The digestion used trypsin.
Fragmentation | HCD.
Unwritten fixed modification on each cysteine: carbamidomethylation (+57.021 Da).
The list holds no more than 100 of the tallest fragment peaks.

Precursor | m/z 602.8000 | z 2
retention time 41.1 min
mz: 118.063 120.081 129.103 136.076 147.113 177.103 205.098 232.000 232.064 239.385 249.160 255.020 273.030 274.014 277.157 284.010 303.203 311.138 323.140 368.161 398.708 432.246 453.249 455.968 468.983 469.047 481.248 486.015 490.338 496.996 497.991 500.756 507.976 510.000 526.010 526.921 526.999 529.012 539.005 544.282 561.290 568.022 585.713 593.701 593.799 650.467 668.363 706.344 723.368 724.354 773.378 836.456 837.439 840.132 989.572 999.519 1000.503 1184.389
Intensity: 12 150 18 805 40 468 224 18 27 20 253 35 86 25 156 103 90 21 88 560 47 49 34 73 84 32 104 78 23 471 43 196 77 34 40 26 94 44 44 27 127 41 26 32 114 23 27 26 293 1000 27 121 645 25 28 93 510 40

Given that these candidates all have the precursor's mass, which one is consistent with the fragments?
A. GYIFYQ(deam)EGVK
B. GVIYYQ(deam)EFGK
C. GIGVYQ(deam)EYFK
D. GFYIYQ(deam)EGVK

D - GFYIYQ(deam)EGVK.

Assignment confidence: very high, 99%
Peak annotations:
m/z 120.081: Imm-F
m/z 129.103: y1-H2O
m/z 136.076: Imm-Y
m/z 147.113: y1
m/z 177.103: a2
m/z 205.098: b2
m/z 249.160: int. YI-CO
m/z 277.157: int. YI
m/z 303.203: y3
m/z 311.138: int. FY
m/z 368.161: b3
m/z 432.246: y4
m/z 453.249: a4
m/z 481.248: b4
m/z 500.756: y8^2
m/z 561.290: y5
m/z 593.799: precursor-H2O^2
m/z 706.344: y6-H2O
m/z 724.354: y6
m/z 837.439: y7
m/z 1000.503: y8